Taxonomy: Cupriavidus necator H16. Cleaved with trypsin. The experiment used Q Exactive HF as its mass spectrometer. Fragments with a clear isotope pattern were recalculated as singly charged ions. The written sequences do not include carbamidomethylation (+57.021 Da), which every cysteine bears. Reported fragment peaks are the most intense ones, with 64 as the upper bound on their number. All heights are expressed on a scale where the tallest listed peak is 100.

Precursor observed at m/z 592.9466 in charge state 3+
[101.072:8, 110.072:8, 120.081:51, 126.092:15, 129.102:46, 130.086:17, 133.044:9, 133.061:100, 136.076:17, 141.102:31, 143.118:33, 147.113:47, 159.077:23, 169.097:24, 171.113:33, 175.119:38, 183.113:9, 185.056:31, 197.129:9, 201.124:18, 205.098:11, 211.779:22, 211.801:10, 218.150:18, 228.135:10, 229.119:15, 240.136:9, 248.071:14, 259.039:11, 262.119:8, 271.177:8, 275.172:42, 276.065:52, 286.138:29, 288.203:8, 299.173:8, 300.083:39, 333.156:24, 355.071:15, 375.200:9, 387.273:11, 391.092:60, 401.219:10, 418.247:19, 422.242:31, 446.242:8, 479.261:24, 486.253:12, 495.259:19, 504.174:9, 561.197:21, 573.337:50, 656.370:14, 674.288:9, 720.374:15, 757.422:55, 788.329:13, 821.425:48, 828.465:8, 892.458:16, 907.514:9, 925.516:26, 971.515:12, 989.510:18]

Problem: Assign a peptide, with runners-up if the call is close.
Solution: DCDLGLNPATM(+15.99)GEVIR, near certain

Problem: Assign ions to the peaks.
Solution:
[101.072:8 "?", 110.072:8 "?", 120.081:51 "?", 126.092:15 "?", 129.102:46 "?", 130.086:17 "?", 133.044:9 "imm C(cam)", 133.061:100 "?", 136.076:17 "?", 141.102:31 "?", 143.118:33 "?", 147.113:47 "?", 159.077:23 "?", 169.097:24 "?", 171.113:33 "?", 175.119:38 "y1", 183.113:9 "?", 185.056:31 "?", 197.129:9 "?", 201.124:18 "?", 205.098:11 "?", 211.779:22 "?", 211.801:10 "?", 218.150:18 "?", 228.135:10 "?", 229.119:15 "?", 240.136:9 "?", 248.071:14 "a2", 259.039:11 "?", 262.119:8 "?", 271.177:8 "y2-NH3", 275.172:42 "?", 276.065:52 "b2", 286.138:29 "int DLG", 288.203:8 "y2", 299.173:8 "?", 300.083:39 "?", 333.156:24 "?", 355.071:15 "?", 375.200:9 "?", 387.273:11 "y3", 391.092:60 "b3", 401.219:10 "?", 418.247:19 "?", 422.242:31 "?", 446.242:8 "?", 479.261:24 "?", 486.253:12 "y9-H2O 2+", 495.259:19 "y9 2+", 504.174:9 "b4", 561.197:21 "b5", 573.337:50 "y5", 656.370:14 "y6-CH4SO", 674.288:9 "b6", 720.374:15 "y6", 757.422:55 "y7-CH4SO", 788.329:13 "b7", 821.425:48 "y7", 828.465:8 "y8-CH4SO", 892.458:16 "y8", 907.514:9 "?", 925.516:26 "y9-CH4SO", 971.515:12 "y9-H2O", 989.510:18 "y9"]

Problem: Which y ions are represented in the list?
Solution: y1, y2, y3, y5, y6, y7, y8 and y9.

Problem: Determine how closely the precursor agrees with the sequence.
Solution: Error -0.1 ppm vs. calculated m/z 592.9467.

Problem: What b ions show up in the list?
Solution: b2, b3, b4, b5, b6 and b7.

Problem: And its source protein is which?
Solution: Ribosome-recycling factor (frr, Q0KA19), residues 85 to 100.